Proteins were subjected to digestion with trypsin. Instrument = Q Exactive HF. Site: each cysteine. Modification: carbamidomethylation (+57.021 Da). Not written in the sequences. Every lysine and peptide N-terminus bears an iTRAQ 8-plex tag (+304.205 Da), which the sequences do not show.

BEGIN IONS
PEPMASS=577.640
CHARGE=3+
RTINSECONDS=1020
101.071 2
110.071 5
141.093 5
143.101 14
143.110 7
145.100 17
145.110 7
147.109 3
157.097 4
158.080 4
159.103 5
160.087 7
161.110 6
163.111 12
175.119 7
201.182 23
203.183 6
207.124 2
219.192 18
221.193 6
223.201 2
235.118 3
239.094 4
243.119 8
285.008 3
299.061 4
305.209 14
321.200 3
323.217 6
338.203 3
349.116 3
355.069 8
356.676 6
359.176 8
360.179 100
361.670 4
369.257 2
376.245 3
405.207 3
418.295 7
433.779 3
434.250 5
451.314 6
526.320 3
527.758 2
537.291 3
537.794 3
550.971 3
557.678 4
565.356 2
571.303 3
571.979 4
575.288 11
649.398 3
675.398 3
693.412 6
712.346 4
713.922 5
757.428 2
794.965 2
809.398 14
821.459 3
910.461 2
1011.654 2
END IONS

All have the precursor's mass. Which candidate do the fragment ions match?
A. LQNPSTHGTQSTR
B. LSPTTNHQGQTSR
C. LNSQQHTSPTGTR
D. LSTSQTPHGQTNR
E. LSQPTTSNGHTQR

Option D: LSTSQTPHGQTNR. b and y ions matched: 2 for A, 2 for B, 2 for C, 9 for D and 4 for E.

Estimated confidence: 0.99
Fragment ions:
immonium Q	101.071
immonium H	110.071
y1	175.119
whole tag	305.209
y6++	356.676
y7++	405.207
b1	418.295
y5	575.288
b4-H2O	675.398
b4	693.412
y6	712.346
y7	809.398
b5	821.459